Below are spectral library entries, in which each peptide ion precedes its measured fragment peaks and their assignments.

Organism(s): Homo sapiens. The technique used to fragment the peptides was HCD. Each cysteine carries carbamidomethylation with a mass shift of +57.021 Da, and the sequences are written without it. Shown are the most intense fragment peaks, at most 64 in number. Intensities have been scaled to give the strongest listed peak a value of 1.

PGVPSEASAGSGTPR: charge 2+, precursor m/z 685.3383
101.071 / 0.16
102.055 / 0.25 = imm(E)
104.053 / 0.22
110.072 / 0.33
115.087 / 0.46
116.071 / 0.18
120.081 / 0.82
127.087 / 0.16 = a2
129.103 / 0.62
130.065 / 0.10
132.081 / 0.34
133.043 / 0.21
136.076 / 0.42
155.082 / 1.00 = b2
157.097 / 0.17
159.078 / 0.09
159.092 / 0.32
167.081 / 0.18
175.119 / 0.42 = y1
183.149 / 0.32
185.092 / 0.21
187.072 / 0.09
187.087 / 0.67
189.069 / 0.08
201.123 / 0.15
211.144 / 0.46
216.098 / 0.10 = internal SAG
226.155 / 0.61 = a3
230.096 / 0.39
230.129 / 0.60
254.150 / 0.51 = b3
255.146 / 0.28 = y2-NH3
258.091 / 0.43
258.124 / 0.82
258.160 / 0.08
272.171 / 0.20 = y2
296.125 / 0.16
359.028 / 0.18
430.241 / 0.26 = y4
517.271 / 0.21 = y5
558.769 / 0.51 = y12^2+
574.295 / 0.96 = y6
641.336 / 0.20
645.336 / 0.31 = y7
648.307 / 0.10
663.363 / 0.08
732.366 / 0.38 = y8
733.359 / 0.22
737.352 / 0.09
792.356 / 0.19
792.693 / 0.14
795.720 / 0.16
796.373 / 0.10
803.404 / 0.35 = y9
811.506 / 0.63
828.072 / 0.19
828.744 / 0.16
864.374 / 0.08
865.419 / 0.14
887.448 / 0.14
922.961 / 0.24
991.490 / 0.08
1036.645 / 0.32
1116.528 / 0.94 = y12
Match confidence: 99%

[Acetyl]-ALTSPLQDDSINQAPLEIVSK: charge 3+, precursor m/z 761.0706
101.071 / 0.08 = imm(Q)
120.080 / 0.32
129.102 / 0.07 = y1-H2O
132.076 / 0.05
143.118 / 0.07
147.113 / 0.08 = y1
171.076 / 0.31
175.119 / 0.07
183.149 / 0.23 = internal PL-CO
187.144 / 0.08
197.128 / 0.22
199.180 / 0.07
201.123 / 0.06 = internal SI
211.144 / 0.20 = internal PL
215.239 / 0.05
219.081 / 0.05
227.138 / 0.52 = b2
227.174 / 0.10
228.138 / 0.08
234.144 / 0.24 = y2
243.108 / 0.17 = internal NQ
275.139 / 0.08
283.146 / 0.05
284.160 / 0.18
310.175 / 0.62 = b3-H2O
328.186 / 0.30 = b3
333.213 / 0.20 = y3
339.203 / 0.11 = internal PLQ
340.186 / 0.25 = internal PLE
393.242 / 0.18 = y7^2+
397.207 / 0.50 = b4-H2O
446.296 / 0.20 = y4
453.272 / 0.16 = internal PLEI
454.229 / 0.19 = internal PLQD
491.662 / 0.05
494.261 / 0.05 = b5-H2O
539.343 / 0.06
569.257 / 0.08 = internal PLQDD
575.335 / 0.07 = y5
630.449 / 0.05
638.285 / 0.05
650.123 / 0.05
656.286 / 0.08 = internal PLQDDS
688.425 / 0.06 = y6
696.354 / 0.17
785.475 / 1.00 = y7
789.358 / 0.05
823.377 / 0.06
851.944 / 0.06
856.513 / 0.43 = y8
893.391 / 0.06
905.481 / 0.06
933.982 / 0.09
934.481 / 0.17
935.431 / 0.07
977.507 / 0.11 = y18^2+
984.573 / 0.16 = y9
1011.462 / 0.05
1015.478 / 0.05
1052.490 / 0.06 = b10-H2O
1082.510 / 0.07
1083.531 / 0.06
1098.617 / 0.35 = y10
1099.607 / 0.25
Match confidence: 99%